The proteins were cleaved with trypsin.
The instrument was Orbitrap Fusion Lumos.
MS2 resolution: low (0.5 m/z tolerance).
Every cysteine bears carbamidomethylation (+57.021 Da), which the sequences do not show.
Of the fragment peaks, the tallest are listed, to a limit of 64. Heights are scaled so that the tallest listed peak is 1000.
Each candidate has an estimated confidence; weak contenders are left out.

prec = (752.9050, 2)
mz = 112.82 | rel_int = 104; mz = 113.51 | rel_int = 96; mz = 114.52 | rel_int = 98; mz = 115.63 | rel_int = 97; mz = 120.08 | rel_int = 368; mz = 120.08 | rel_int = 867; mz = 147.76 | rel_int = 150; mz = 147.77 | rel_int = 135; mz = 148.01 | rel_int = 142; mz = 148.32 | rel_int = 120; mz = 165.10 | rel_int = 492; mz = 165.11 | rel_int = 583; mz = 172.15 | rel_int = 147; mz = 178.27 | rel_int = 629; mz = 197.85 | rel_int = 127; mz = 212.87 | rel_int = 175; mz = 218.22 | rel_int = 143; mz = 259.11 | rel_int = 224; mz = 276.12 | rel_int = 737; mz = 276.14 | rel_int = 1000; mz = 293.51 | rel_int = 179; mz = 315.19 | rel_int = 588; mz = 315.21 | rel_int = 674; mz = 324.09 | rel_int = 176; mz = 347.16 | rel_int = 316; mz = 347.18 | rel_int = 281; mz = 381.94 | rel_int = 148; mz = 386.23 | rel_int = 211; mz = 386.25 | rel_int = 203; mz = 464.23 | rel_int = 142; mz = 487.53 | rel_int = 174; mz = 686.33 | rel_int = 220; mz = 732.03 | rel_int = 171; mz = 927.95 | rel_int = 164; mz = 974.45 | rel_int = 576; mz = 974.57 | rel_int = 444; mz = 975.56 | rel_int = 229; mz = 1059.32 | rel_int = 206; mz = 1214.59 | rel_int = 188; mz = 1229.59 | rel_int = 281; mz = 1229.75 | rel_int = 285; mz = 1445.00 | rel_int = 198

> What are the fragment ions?
ion	m/z
y2 +AK	218.22
y3 +P	315.21
y4 +A	386.23
y10	974.45
y13 +AAL	1229.75
b2 +FQ	276.14
b3 +A	347.16
b2-NH3	259.11

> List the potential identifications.
FQAALASDTITAPAK (confidence 99%)

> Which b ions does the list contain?
b2 and b3.

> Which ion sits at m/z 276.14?
m/z: 276.14 | Ion: b2 | Description: the first 2 residues (FQ), charge 1+